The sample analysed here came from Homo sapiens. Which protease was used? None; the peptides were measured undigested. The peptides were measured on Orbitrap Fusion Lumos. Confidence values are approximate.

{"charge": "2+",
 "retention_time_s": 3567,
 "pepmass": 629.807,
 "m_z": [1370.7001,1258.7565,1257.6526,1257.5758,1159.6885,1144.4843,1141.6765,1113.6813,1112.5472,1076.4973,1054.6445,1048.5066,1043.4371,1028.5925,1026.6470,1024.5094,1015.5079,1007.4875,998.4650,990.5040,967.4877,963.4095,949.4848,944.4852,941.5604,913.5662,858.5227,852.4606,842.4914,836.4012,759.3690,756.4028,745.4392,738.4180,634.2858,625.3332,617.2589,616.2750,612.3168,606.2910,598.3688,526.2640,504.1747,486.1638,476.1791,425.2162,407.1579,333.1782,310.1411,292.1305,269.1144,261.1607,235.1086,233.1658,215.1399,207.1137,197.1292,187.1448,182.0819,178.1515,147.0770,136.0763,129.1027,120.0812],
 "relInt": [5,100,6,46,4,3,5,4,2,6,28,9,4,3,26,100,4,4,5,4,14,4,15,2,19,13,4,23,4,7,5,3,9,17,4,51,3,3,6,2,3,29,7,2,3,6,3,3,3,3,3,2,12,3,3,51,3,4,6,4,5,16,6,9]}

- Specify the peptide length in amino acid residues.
  A total of 11 residues.

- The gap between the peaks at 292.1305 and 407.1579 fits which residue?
  The residue mass of aspartate (D) is 115.0269, which matches the gap of 115.0274.

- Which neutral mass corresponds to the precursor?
  From (m/z − 1.00728) × 2 we get 1257.599 Da.

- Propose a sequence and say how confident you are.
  {"SFGDNLVTRSY": "99%"}

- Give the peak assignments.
  1024.5094 y9 | 207.1137 a2 | 625.3332 y5 | 526.2640 y4 | 852.4606 y7 | 738.4180 y6 | 136.0763 Imm-Y | 949.4848 y8-H2O | 967.4877 y8 | 235.1086 b2 | 120.0812 Imm-F | 504.1747 b5-NH3 | 425.2162 y3 | 182.0819 y1 | 1007.4875 y9-NH3 | 634.2858 b6 | 990.5040 b9 | 292.1305 b3 | 616.2750 b6-H2O | 407.1579 b4 | 617.2589 b6-NH3 | 269.1144 y2 | 606.2910 a6

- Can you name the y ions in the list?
  y1, y2, y3, y4, y5, y6, y7, y8 and y9.

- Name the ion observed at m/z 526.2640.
  You are looking at y4 at m/z 526.2640, which corresponds to the last 4 residues (TRSY), charge 1+.